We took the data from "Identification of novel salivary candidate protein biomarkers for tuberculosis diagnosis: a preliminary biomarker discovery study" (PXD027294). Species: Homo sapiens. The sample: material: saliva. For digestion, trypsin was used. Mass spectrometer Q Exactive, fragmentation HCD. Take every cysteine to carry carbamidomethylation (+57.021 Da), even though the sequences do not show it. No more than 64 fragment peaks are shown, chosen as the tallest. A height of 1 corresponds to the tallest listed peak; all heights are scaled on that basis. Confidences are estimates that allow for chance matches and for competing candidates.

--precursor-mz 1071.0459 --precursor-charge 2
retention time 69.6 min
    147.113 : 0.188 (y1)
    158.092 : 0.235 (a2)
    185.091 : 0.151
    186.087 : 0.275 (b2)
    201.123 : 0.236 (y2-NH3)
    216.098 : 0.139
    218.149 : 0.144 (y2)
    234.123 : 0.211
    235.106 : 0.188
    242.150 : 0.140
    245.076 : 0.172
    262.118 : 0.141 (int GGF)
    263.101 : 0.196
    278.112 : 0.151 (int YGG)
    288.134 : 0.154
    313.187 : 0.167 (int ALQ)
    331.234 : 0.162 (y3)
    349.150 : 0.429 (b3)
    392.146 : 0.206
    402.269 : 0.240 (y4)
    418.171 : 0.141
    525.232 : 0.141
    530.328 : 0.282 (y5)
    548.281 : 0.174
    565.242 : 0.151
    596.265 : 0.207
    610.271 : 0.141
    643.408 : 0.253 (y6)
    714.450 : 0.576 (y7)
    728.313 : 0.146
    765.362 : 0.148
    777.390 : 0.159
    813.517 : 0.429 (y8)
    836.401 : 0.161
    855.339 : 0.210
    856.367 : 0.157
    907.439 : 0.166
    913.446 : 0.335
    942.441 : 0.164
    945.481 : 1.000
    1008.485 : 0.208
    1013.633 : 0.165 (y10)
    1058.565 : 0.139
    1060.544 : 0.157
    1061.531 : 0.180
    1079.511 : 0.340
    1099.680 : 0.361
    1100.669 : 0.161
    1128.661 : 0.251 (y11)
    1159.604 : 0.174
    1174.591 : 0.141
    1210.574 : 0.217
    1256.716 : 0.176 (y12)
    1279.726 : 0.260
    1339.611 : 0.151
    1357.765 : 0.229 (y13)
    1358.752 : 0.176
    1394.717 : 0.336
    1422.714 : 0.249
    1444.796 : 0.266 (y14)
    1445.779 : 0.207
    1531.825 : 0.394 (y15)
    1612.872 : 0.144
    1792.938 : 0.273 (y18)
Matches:
- NAYGGFSSTQDTVVALQALAK (confidence 0.99)
Share of listed intensity explained: 39% | Backbone bonds with an ion: 16 of 20 | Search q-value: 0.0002 | Protein: Alpha-2-macroglobulin-like protein 1 (A2ML1, A8K2U0) | Organism: Homo sapiens | Measured neutral mass: 2140.077 Da